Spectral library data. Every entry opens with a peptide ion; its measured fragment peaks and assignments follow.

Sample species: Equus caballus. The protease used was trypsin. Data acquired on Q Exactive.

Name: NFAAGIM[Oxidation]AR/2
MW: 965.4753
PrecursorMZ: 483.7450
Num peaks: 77
101.071 106
102.055 42
110.071 841
112.087 53 immonium R-NH3
114.091 143
115.087 59
116.071 43
120.081 999 immonium F
127.087 71
129.066 38
129.102 459
130.065 241
130.086 205
136.075 528
138.066 60
140.070 87
143.118 71
147.113 225
155.081 46
158.092 96 y1-NH3
163.071 24
164.118 86
171.113 72
172.075 55
173.128 50
175.086 188
175.119 210 y1
186.112 76
187.107 60
187.144 166
191.117 52
192.101 50
197.128 65
201.123 24
203.139 164
209.139 244
215.139 91
217.097 198
219.112 59
223.155 253
226.118 48
229.097 47
232.140 62
234.123 569 a2
237.122 125
237.134 167
243.108 49
244.165 56
245.092 157 b2-NH3
246.155 53 y2
249.159 45
251.150 199
254.149 39
262.118 240 b2
262.139 75
265.118 49
272.160 51
274.118 135
312.166 78
315.144 48 b3-H2O
316.130 87 b3-NH3
332.207 40
333.155 123 b3
356.192 61
427.228 57
452.567 27
464.261 44
481.286 40
499.298 237 y5-CH4SO
563.295 121 y5
570.335 364 y6-CH4SO
592.318 51
634.332 146 y6
641.371 502 y7-CH4SO
705.368 115 y7
730.403 43
798.423 75
Assignment confidence: confident

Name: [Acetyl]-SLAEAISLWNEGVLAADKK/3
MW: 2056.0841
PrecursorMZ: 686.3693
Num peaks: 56
102.055 101 a1
110.071 46
112.076 117
120.081 176
129.102 599 y1-H2O
130.086 87 y1-NH3
136.075 112
140.070 120
141.102 44
147.112 113 y1
157.133 213 internal-LA-CO
159.091 554 immonium W
170.096 161
173.092 180 internal-AE-CO
173.128 220 internal-IS-CO
183.112 71 internal-IS-H2O
185.128 209 internal-LA
201.087 574 internal-AE
201.123 185 internal-IS
203.138 304
225.123 999 b2-H2O
230.113 123
243.116 843
243.133 676 b2
244.093 96 internal-NE
253.154 44
254.149 100 internal-AIS-H2O
272.123 233 internal-AEA
272.160 158 internal-AIS
275.207 169 y2
284.102 104
284.160 86
290.170 497
296.196 75
300.171 50 internal-LW
303.133 83
314.170 605 b3
383.191 94
390.233 81 y3
443.212 184 b4
452.440 51
461.270 103 y4
532.308 149 y5
575.300 115
575.339 241
615.825 44 y11²⁺
630.311 90
630.389 110
631.401 174
645.392 170 y6
801.480 171 y8
930.522 120 y9
1027.540 74 y10-NH3
1044.566 284 y10
1230.646 212 y11
1430.759 123 y13
Assignment confidence: confident

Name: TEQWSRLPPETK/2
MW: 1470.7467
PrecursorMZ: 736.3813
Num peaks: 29
101.071 409 immonium Q
102.055 176 immonium E
110.071 349
120.081 208
129.102 999 y1-H2O
130.086 523 y1-NH3
136.076 463
147.112 897 y1
156.076 328
157.060 201
175.118 367
203.102 528 a2
230.149 108 y2-H2O
231.097 310 b2
235.118 274
248.160 662 y2
253.129 301
260.196 182
286.103 257
297.118 365
315.128 376
478.191 303
571.308 339 y5
788.364 323 b6
873.453 209
927.521 239 y8
1113.592 210 y9
1196.599 244 a10
1224.597 237 b10
Assignment confidence: confident